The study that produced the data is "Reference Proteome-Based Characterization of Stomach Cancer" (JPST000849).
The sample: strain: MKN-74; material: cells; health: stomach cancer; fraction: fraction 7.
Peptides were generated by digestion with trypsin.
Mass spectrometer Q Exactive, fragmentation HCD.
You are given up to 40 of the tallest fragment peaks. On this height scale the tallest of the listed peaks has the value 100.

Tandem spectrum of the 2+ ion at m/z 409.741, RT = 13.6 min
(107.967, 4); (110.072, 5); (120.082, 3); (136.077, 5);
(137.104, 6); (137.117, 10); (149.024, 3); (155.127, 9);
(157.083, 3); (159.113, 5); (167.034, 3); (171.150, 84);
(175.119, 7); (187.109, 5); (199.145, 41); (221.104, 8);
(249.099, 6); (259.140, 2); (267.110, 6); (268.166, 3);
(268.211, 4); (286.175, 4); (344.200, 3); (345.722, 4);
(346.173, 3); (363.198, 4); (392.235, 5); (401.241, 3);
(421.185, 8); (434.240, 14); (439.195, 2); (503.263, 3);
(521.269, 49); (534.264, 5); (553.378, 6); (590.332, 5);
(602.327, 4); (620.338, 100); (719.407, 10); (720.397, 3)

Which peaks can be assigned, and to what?
159.113 VS-CO internal; 171.150 a2; 175.119 y1; 187.109 VS internal; 199.145 b2; 259.140 y2-NH3; 268.166 VVS-H2O internal; 286.175 VVS internal; 346.173 y3-NH3; 363.198 y3; 434.240 y4; 503.263 y5-H2O; 521.269 y5; 602.327 y6-H2O; 620.338 y6; 719.407 y7

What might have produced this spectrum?
VVVSASTR (0.99)